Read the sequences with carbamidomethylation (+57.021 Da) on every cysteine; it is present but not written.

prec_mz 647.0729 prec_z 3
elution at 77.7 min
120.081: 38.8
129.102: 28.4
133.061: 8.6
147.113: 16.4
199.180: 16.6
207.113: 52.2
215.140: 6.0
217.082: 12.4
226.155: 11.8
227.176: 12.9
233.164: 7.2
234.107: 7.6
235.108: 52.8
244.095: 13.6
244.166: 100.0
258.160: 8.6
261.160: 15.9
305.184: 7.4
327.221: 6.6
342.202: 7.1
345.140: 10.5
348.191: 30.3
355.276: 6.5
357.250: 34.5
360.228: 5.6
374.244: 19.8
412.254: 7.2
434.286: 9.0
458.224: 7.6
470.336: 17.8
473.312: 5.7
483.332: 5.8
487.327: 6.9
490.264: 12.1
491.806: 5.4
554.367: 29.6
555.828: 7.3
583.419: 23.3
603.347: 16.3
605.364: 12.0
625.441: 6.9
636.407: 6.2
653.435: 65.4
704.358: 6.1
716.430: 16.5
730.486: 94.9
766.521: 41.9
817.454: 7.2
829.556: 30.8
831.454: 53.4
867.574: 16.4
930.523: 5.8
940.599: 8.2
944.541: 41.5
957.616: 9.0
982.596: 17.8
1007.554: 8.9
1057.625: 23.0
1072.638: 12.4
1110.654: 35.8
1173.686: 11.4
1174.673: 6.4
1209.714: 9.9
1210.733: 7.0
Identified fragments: y_1 (147.11), y_2 (244.17), y_3 (357.25), y_4 (470.34), y_5 (583.42), y_6 (730.49), y_7 (829.56), y_8 (957.62), y_9 (1072.64), y_10 (1173.69), b_3 (355.28), b_4 (483.33), b_5 (554.37), b_6 (653.44), b_6^2+ (327.22), b_7 (766.52), b_8 (867.57), b_8^2+ (434.29), b_9 (982.60), b_9^2+ (491.81), b_10 (1110.65), b_10^2+ (555.83), b_11 (1209.71), b_11^2+ (605.36), y_1-H2O (129.10), y_2-H2O (226.16), y_8-NH3 (940.60), b_4-H2O^2+ (233.16), b_6-NH3 (636.41), a_6 (625.44), int(II-CO) (199.18), int(LT) (215.14), int(TD) (217.08), int(II) (227.18), int(DQ) (244.10), int(FL) (261.16), int(TDQ) (345.14), int(VFL) (360.23), int(FLL) (374.24), int(IQAV) (412.25), int(LTDQ) (458.22), int(VFLL) (473.31), int(FLLL) (487.33), imm(F) (120.08)
Ranking: {"KIIQAVLTDQVFLLLPK": "secure, 99%"}
Mods: none | Molecular formula: C93H159N21O23 | Theoretical neutral mass: 1938.1918 Da | Share of listed intensity explained: 70% | Bond coverage: 14 of 16 | Precursor neutral mass: 1938.197 Da
Another precursor seems to contribute: SFLLDLLNATGK (2+), giving b_2 (235.11), y_3 (305.18), b_3 (348.19), y_5 (490.26), y_6 (603.35), y_7 (716.43), y_8 (831.45), y_9 (944.54), y_10 (1057.63)

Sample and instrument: Taxon: Scophthalmus maximus. Recorded for this sample: material: liver lipid droplets; time: 48 hours post-injection; treatment: PBS injection (control). The peptides result from digestion with trypsin. Instrument and fragmentation method: Q Exactive HF, HCD.